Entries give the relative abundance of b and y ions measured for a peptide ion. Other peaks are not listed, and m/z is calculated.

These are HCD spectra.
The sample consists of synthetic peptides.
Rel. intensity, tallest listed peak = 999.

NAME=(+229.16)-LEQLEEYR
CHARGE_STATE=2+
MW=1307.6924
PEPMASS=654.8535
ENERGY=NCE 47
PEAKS
175.119 / 929 y1
338.182 / 999 y2
343.254 / 450 b1
467.225 / 220 y3
472.297 / 719 b2
596.267 / 40 y4
600.355 / 999 b3
709.352 / 60 y5
713.440 / 300 b4
837.410 / 90 y6
842.482 / 240 b5
966.453 / 80 y7
971.525 / 50 b6

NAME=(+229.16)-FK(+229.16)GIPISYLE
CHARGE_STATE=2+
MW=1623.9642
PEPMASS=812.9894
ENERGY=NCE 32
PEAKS
148.060 / 40 y1
261.145 / 210 y2
377.239 / 40 b1
424.208 / 20 y3
501.331 / 90 b5++
511.240 / 20 y4
557.873 / 599 b6++
601.389 / 999 b7++
682.921 / 839 b8++
721.377 / 140 y6
734.497 / 40 b2
739.463 / 509 b9++
791.518 / 100 b3
904.602 / 390 b4
1114.739 / 80 b6
1201.771 / 80 b7
1248.740 / 10 y9
1364.834 / 40 b8

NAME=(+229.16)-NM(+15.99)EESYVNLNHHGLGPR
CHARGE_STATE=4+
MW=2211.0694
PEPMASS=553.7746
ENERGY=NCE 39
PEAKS
175.119 / 250 y1
318.682 / 150 y6++
329.193 / 310 y3
344.213 / 919 b1
387.212 / 210 y7++
442.277 / 60 y4
444.233 / 220 y8++
491.249 / 789 b2
499.299 / 889 y5
500.775 / 160 y9++
557.797 / 619 y10++
607.331 / 519 y11++
620.291 / 639 b3
636.358 / 999 y6
688.863 / 90 y12++
732.379 / 170 y13++
749.334 / 330 b4
773.417 / 509 y7
836.366 / 400 b5
887.459 / 460 y8
999.429 / 130 b6
1000.544 / 150 y9
1114.586 / 170 y10

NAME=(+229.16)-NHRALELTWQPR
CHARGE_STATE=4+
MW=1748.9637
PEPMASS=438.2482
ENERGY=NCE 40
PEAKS
136.589 / 40 y2++
175.119 / 529 y1
213.129 / 30 b3+++
236.808 / 20 b4+++
272.172 / 579 y2
317.517 / 10 b6+++
319.190 / 220 b3++
344.213 / 70 b1
354.709 / 120 b4++
355.212 / 50 b7+++
400.230 / 260 y3
411.251 / 200 b5++
475.772 / 999 b6++
481.272 / 60 b2
532.314 / 130 b7++
582.838 / 40 b8++
586.310 / 350 y4
637.373 / 30 b3
687.357 / 90 y5
821.494 / 20 b5
950.537 / 90 b6
1063.621 / 20 b7

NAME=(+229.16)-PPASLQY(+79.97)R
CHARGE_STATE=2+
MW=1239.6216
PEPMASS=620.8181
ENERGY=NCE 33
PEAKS
175.119 / 759 y1
327.223 / 70 b1
418.149 / 100 y2
495.313 / 350 b3
546.207 / 80 y3
582.345 / 390 b4
659.291 / 120 y4
695.429 / 529 b5
746.323 / 310 y5
817.360 / 200 y6
823.488 / 629 b6
914.413 / 999 y7
1066.517 / 539 b7

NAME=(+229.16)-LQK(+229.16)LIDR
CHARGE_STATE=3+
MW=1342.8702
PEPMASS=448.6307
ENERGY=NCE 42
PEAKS
175.119 / 999 y1
290.146 / 60 y2
343.254 / 140 b1
403.230 / 40 y3
414.789 / 330 b3++
437.290 / 20 y5++
471.331 / 170 b4++
501.319 / 40 y6++
516.314 / 40 y4
527.873 / 20 b5++
585.387 / 90 b6++